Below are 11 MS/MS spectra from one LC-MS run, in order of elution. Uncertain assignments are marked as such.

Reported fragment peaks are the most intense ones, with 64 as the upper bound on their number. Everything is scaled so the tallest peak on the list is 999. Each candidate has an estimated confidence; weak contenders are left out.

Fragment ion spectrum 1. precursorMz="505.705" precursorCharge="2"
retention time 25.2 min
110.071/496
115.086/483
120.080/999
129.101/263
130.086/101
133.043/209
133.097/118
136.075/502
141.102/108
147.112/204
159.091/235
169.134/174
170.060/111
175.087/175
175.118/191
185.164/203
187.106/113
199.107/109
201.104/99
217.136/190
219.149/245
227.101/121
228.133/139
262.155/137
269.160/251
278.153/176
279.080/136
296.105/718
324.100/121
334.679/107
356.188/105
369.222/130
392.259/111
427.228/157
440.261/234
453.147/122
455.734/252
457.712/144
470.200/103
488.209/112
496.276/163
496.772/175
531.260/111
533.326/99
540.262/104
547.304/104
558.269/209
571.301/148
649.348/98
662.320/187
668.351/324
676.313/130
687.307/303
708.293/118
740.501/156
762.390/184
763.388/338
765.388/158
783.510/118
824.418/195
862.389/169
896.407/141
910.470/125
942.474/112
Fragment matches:
a2 296.105
immonium Y 136.075
immonium H 110.071
y6 687.307
y2 269.160
y5 558.269
a1 133.043
y4 427.228
b3 453.147
b2 324.100
y3 356.188
y5-H2O 540.262
Matches:
1. C(cam)YEMASHL	75%

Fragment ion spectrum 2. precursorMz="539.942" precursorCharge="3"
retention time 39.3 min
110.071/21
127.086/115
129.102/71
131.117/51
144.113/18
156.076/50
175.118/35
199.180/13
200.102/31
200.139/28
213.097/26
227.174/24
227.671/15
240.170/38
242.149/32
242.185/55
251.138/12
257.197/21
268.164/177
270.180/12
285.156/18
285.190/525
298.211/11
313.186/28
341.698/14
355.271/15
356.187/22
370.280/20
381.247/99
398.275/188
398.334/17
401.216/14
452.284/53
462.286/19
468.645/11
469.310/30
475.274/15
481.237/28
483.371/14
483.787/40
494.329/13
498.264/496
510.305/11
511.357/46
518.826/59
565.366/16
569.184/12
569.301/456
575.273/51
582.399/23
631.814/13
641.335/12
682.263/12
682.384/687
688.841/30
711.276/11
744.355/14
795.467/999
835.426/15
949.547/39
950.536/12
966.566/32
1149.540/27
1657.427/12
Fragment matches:
y11 2+ 575.273
y1 156.076
b2 242.149
y13 2+ 688.841
y11 1149.540
y2 213.097
b3 356.187
immonium H 110.071
y8 835.426
y14-NH3 2+ 744.355
y12 2+ 631.814
y6 641.335
y5 510.305
Matches:
1. IQNIGEQGHMALLGH	90%
Mods: none

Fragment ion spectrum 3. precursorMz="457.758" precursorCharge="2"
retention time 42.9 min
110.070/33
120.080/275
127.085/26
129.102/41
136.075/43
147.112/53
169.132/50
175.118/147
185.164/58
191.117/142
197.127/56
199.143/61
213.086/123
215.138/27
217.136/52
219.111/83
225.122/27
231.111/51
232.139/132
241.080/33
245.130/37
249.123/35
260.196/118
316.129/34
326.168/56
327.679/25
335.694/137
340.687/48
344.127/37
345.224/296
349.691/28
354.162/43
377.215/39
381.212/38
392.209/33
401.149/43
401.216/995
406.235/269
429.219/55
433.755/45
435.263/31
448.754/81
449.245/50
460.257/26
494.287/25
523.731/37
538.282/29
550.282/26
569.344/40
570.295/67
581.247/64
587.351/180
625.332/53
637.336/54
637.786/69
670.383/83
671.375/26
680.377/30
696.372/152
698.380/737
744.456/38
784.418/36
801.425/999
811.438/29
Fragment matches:
y7 801.425
y7 2+ 401.216
y3 345.224
y5 587.351
y1 175.118
y6 2+ 335.694
y2 232.139
int T(-h2o)E 213.086
y6 670.383
p-H2O 2+ 448.754
b5 570.295
int T(-h2o)EI 326.168
a2 217.136
p-NH3 2+ 449.245
y5-H2O 569.344
b2 245.130
int MT(-h2o)E 344.127
y7-H2O 2+ 392.209
Matches:
1. LMT(-h2o)EILGR	90%
Mods: dehydration on T3

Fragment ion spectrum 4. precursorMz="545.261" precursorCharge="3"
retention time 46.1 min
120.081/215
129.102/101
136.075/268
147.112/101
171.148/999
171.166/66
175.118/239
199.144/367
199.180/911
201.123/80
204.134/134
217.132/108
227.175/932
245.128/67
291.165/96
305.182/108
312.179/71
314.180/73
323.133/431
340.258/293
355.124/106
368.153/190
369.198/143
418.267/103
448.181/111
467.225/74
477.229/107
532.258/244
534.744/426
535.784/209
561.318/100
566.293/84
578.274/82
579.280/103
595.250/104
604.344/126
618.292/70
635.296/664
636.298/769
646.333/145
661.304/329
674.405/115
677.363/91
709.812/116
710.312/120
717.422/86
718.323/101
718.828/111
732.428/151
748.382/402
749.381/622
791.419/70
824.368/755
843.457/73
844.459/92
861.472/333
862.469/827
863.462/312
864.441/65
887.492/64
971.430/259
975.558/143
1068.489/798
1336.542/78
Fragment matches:
a2 171.148
y8 1068.489
y6 824.368
y8 2+ 534.744
b2 199.144
y5 661.304
immonium Y 136.075
y7 971.430
y4 532.258
y1 175.118
immonium F 120.081
int VN(-nh3)GN 368.153
y3 369.198
y12-NH3 2+ iso1 710.312
y12-NH3 2+ 709.812
y12 2+ iso1 718.828
y12 2+ 718.323
b6 566.293
y2 312.179
Matches:
1. VVVN(-nh3)GNPFYEYGHR	35%
2. VVVNGN(-nh3)PFYEYGHR	35%
The fragments leave the site open.

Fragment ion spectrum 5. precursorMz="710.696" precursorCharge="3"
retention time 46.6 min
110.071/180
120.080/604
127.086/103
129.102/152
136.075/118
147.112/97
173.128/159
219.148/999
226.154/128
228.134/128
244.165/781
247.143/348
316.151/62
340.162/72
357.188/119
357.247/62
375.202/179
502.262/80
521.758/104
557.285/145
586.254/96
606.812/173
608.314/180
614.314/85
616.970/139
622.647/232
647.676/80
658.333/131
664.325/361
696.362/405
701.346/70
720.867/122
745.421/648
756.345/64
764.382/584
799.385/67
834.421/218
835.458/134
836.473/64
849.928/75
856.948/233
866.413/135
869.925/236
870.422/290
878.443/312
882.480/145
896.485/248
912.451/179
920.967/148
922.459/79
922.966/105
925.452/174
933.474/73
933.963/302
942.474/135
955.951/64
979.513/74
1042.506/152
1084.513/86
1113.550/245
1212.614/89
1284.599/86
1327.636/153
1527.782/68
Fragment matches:
a2 219.148
y2 244.165
y7 745.421
immonium F 120.080
y14 2+ 764.382
y12 2+ 664.325
b2 247.143
y16 2+ 878.443
y17-NH3 2+ 933.963
y16-NH3 2+ iso1 870.422
y10 1113.550
y16-NH3 2+ 869.925
immonium H 110.071
b3 375.202
y11 2+ 606.812
y12 1327.636
y1-H2O 129.102
y9 1042.506
y8 882.480
y17 2+ 942.474
y2-H2O 226.154
int VQ 228.134
y13 2+ 720.867
b3-H2O 357.188
immonium Y 136.075
y9 2+ 521.758
y1 147.112
y11 1212.614
int PGYAL 502.262
y15 2+ 849.928
y17-H2O 2+ 933.474
y3 357.247
int SID 316.151
Matches:
1. FVQGK(carb)SIDVAC(cam)HPGYALPK	90%
Mods: carbamylation on K5 and carbamidomethylation on C11

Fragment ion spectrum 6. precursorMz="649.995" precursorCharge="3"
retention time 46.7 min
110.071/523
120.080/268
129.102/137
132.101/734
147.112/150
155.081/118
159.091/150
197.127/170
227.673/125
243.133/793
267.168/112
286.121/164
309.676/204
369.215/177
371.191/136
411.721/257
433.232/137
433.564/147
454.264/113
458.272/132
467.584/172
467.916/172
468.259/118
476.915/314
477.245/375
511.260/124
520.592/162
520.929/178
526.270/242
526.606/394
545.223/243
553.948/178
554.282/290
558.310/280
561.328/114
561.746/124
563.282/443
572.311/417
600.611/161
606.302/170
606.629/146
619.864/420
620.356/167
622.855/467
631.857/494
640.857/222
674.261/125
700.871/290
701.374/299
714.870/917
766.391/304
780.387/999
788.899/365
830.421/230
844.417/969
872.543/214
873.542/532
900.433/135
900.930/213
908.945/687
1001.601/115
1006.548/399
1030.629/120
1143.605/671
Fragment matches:
b15 2+ 780.387
b16 2+ 844.417
b14 2+ 714.870
y2-H2O 243.133
y1 132.101
b17 2+ 908.945
b11 1143.605
immonium H 110.071
b11 2+ 572.311
b10 1006.548
immonium F 120.080
b8 2+ 411.721
int PGMMQ 545.223
b17-NH3 2+ iso1 900.930
b6 2+ 309.676
int PGM 286.121
y3-H2O 371.191
b17-NH3 2+ 900.433
int PGMMQE 674.261
b9 2+ 468.259
int PG 155.081
b5 561.328
Matches:
1. RPLGHGFGLAHPGMMQEL	99%
Mods: none

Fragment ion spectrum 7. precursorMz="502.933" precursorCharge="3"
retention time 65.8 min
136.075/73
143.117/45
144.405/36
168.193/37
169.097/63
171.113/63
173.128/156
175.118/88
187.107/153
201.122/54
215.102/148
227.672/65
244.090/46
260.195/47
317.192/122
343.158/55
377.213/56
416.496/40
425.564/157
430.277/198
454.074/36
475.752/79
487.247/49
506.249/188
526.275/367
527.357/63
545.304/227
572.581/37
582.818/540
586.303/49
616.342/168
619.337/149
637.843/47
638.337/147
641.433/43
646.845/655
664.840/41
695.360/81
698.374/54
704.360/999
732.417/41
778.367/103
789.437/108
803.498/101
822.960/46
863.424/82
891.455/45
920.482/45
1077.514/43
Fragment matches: none made
Matches: not identified

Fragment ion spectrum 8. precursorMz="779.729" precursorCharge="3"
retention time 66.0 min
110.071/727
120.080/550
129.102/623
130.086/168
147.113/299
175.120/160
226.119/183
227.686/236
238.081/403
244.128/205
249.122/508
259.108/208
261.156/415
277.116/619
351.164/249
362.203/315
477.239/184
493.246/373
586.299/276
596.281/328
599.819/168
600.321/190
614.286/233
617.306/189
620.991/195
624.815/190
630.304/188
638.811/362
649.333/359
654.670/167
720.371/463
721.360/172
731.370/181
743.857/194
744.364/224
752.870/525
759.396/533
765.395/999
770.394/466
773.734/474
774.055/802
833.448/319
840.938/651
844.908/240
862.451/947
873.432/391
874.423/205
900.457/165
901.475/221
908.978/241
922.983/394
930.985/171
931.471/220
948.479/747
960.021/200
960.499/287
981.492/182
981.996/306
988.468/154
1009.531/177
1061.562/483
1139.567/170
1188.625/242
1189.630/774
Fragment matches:
y15 2+ 862.451
p-NH3 3+ 774.055
y9 948.479
immonium H 110.071
y1-H2O 129.102
b2 277.116
immonium F 120.080
b12 2+ 752.870
a2 249.122
y10 1061.562
p-H2O 3+ 773.734
y7 720.371
y2 261.156
b16 2+ 922.983
b15 2+ 873.432
y4 493.246
b10 2+ 638.811
y6 649.333
b5-H2O 596.281
y8 833.448
y3 362.203
y17 2+ iso1 981.996
y1 147.113
a5 586.299
b5 614.286
b12-NH3 2+ 744.364
y9-NH3 931.471
b2-H2O 259.108
y2-NH3 244.128
b12-H2O 2+ 743.857
y11 2+ iso1 600.321
b10-NH3 2+ 630.304
b4 477.239
y17 2+ 981.492
y16 2+ 930.985
b9 1139.567
y11 2+ 599.819
y1-NH3 130.086
y17 3+ 654.670
Matches:
1. EFVTHPK(carb)WAHLDIAGVMTNK	80%

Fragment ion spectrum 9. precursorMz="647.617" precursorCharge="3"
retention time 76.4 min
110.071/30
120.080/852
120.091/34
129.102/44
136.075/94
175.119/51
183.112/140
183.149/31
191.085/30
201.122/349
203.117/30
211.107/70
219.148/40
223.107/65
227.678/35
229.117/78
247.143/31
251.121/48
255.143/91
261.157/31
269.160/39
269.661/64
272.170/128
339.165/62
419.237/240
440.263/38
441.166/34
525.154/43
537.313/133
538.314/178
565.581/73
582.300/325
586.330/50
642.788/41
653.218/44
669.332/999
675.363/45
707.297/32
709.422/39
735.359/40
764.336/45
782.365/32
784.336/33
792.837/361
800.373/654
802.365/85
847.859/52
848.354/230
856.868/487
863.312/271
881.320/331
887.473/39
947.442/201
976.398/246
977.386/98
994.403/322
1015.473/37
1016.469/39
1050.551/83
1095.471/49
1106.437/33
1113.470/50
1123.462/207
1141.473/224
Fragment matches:
y5 669.332
immonium F 120.080
y6 800.373
y14 2+ 856.868
y13 2+ 792.837
a2 201.122
b8 881.320
y4 582.300
b9 994.403
b8-H2O 863.312
b9-H2O 976.398
y3 419.237
y14-NH3 2+ 848.354
b10 1141.473
b10-H2O 1123.462
y7 947.442
y2 272.170
b9-NH3 977.386
immonium Y 136.075
y2-NH3 255.143
b2 229.117
b2-H2O 211.107
b3-H2O 339.165
y14-H2O 2+ 847.859
y1 175.119
a10 1113.470
y10 2+ 642.788
y6-H2O 782.365
int LF 261.157
Matches:
1. EVQGNESDLFMSYFPR and a sodium ion in place of a proton (+21.982 Da), position not fixed by the fragments	90%

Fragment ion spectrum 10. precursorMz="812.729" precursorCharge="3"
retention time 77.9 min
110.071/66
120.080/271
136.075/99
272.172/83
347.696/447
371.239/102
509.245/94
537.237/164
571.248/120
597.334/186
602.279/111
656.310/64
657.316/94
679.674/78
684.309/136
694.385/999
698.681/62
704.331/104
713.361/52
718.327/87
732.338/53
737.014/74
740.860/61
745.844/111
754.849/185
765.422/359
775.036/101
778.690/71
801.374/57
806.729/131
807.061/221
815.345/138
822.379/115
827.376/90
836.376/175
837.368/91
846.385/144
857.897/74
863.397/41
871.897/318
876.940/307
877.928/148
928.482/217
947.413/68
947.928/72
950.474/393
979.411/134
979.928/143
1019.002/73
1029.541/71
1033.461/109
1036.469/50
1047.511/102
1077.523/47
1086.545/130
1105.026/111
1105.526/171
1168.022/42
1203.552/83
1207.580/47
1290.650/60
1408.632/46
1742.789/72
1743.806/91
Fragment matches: none made
Matches: unassigned

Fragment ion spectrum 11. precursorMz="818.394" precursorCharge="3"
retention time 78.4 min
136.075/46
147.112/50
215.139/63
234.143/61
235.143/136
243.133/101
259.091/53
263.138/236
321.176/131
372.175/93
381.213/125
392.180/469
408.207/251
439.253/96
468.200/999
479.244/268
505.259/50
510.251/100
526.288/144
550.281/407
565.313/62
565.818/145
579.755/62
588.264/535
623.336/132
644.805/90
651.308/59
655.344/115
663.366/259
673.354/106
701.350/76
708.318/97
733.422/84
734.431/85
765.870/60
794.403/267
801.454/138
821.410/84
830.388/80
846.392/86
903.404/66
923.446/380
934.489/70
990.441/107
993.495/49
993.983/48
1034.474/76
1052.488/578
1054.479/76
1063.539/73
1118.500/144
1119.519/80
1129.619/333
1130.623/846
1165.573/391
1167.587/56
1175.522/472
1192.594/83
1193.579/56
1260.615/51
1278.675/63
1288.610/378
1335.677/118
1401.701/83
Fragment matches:
b4 468.200
y10 1052.488
b12 2+ 588.264
b12 1175.522
y6 550.281
y11 1165.573
y9 923.446
b13 1288.610
y5 479.244
y8 794.403
y7 663.366
y4 408.207
b11 1118.500
y3 321.176
y13 1335.677
b10 990.441
int LE 243.133
int LEE 372.175
b13 2+ 644.805
b8 846.392
b14 1401.701
b16 2+ 830.388
b14 2+ 701.350
y10-H2O 1034.474
b9 903.404
int LE-CO 215.139
b12-NH3 2+ 579.755
y2 234.143
b15 2+ 765.870
int EE 259.091
a13 1260.615
y1 147.112
y20 2+ 993.495
Matches:
1. C(pyrocam)PARPPPSGSQGLLEEMLAASSSK	70%

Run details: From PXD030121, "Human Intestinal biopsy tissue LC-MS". Organism: Homo sapiens. Proteomic analysis of colon biopsy tissue from ulcerative colitis patients, comparing responders and non-responders to infliximab, and severe versus mild disease without infliximab history. The aim is to identify candidate drug targets and predictors of non-response to infliximab. Recorded for this sample: material: colon biopsy tissue; clinical group: severe ulcerative colitis; treatment: none (no infliximab history). Proteins were digested with trypsin. The measurements used Orbitrap Exploris 480 as the mass spectrometer and HCD for fragmentation.